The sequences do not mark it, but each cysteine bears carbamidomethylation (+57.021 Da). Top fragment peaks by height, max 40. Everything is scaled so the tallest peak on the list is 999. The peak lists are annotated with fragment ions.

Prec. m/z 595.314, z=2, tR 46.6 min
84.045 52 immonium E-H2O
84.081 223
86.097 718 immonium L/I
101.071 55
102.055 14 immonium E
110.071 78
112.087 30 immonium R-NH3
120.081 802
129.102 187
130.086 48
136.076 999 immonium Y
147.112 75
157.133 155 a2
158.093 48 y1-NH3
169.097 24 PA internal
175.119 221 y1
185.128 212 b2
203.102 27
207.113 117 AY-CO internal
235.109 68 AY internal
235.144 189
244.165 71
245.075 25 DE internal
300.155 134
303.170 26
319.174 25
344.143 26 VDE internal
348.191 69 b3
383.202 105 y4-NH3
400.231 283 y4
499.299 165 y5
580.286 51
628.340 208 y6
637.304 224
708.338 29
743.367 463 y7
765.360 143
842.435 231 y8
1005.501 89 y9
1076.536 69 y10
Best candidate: IAYVDEVPAGR (99%)
PTMs: none | Chemical formula: C53H84N14O17 | Calculated monoisotopic mass: 1188.6139 Da | Observed mass: 1188.613 Da

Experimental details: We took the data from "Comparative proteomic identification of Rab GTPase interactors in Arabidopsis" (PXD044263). This one is from Arabidopsis thaliana. The digest was prepared with trypsin. These spectra were measured on Q Exactive.